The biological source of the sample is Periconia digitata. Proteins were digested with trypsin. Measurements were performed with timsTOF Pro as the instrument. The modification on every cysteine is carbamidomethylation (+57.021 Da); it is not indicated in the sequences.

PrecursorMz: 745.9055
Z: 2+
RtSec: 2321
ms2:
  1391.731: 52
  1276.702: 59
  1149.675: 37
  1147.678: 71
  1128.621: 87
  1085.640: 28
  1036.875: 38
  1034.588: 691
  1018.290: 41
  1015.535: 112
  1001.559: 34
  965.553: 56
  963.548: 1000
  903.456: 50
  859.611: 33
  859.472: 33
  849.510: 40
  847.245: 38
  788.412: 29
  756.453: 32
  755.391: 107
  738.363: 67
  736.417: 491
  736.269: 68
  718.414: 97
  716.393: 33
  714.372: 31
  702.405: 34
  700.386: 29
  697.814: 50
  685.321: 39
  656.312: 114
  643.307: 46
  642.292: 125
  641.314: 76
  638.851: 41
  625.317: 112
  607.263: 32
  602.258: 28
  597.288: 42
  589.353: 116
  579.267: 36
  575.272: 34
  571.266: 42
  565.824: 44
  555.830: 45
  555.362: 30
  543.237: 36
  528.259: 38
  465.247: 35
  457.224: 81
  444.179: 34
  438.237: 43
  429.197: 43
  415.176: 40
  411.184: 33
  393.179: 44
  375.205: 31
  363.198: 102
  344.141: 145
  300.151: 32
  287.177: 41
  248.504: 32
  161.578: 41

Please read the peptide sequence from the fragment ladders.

Neutral precursor mass: 1489.796 Da, from m/z 745.9055 at charge 2+.

y series, reading in from the C-terminus, initial value water plus a proton (19.018):
y ion 589.353: +570.335 = an open gap
y ion 736.417: +147.064 = F
y ion 849.510: +113.093 = L/I
y ion 963.548: +114.038 = N
y ion 1034.588: +71.040 = A
y ion 1147.678: +113.090 = L/I
y ion 1276.702: +129.024 = E
y ion 1391.731: +115.029 = D
Taking the last y ion from MH+ leaves 99.07 = V

b series from the N-terminal end, starting value H+ (1.007):
b ion 344.141: +343.134 = an open gap
b ion 457.224: +113.083 = L/I
b ion 528.259: +71.035 = A
b ion 642.292: +114.033 = N
b ion 755.391: +113.099 = L/I
b ion 1015.535: +260.144 = a gap that fits F + L/I (order open)
b ion 1128.621: +113.086 = L/I
From the last b ion up to MH+ less water: 344.17 = an open gap

b 1015.535 plus y 589.353 differs from the neutral mass plus two protons by 113.08 = L/I

Sequence with mass gaps: VDELANLFLL<344.17>. Leu and Ile weigh the same, so both are written L.

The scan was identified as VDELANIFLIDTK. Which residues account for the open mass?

- DTK: calculated 344.170, observed 344.17
Its calculated mass is 1489.803 Da, and the precursor gives 1489.796.

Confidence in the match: 99%
Identified fragments:
* 344.141 = b3
* 429.197 = int. DELA
* 457.224 = b4
* 528.259 = b5
* 565.824 = y10-NH3^2+
* 589.353 = y5
* 638.851 = y11^2+
* 642.292 = b6
* 718.414 = y6-H2O
* 736.417 = y6
* 738.363 = b7-NH3
* 755.391 = b7
* 849.510 = y7
* 963.548 = y8
* 1015.535 = b9
* 1034.588 = y9
* 1128.621 = b10
* 1147.678 = y10
* 1276.702 = y11
* 1391.731 = y12